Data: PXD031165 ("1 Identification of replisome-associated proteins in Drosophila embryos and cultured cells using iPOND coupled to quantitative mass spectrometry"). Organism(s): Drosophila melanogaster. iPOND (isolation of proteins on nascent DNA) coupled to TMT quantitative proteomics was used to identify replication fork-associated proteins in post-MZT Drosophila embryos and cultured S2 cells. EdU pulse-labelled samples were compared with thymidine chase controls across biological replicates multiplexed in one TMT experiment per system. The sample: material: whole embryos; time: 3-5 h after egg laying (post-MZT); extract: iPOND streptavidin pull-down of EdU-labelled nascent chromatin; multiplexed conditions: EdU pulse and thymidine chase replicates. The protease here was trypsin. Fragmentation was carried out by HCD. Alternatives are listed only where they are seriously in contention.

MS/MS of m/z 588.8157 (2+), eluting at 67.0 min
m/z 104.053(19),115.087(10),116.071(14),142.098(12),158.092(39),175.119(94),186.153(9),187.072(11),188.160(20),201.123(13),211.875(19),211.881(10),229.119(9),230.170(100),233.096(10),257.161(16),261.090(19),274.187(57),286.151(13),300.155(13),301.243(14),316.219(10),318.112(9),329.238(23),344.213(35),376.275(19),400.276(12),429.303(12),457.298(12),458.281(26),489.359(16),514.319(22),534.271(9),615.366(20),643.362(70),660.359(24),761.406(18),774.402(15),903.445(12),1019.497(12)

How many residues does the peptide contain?
The peptide has 8 residues.

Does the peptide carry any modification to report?
Affirmative: a TMT 6/10/11-plex tag on the N-terminus.

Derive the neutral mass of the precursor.
Computed: 1175.617 Da. Method: (m/z − 1.00728) × 2.

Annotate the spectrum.
175.119 -> y1 +R; 274.187 -> y2 +V; 534.271 -> y4 +ME; 344.213 -> b1 +[TMT6plex]-N; 457.298 -> b2 +L; 514.319 -> b3 +G; 643.362 -> b4 +E; 774.402 -> b5 +M; 903.445 -> b6 +E; 158.092 -> y1-NH3; 257.161 -> y2-NH3; 316.219 -> a1; 429.303 -> a2; 615.366 -> a4; 187.072 -> int GE; 201.123 -> int EV-CO; 229.119 -> int EV; 233.096 -> int EM-CO; 261.090 -> int EM; 300.155 -> int LGE; 318.112 -> int GEM; 104.053 -> M immonium; 230.170 -> tag ion

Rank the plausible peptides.
1) [TMT6plex]-NLGEMEVR (prob. 0.99)

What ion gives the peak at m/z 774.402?
Peak m/z 774.402 -> b5: the first 5 residues (NLGEM), charge 1+.

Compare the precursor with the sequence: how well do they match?
Since the calculated m/z is 588.8159, the error works out to -0.3 ppm.

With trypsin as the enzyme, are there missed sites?
No.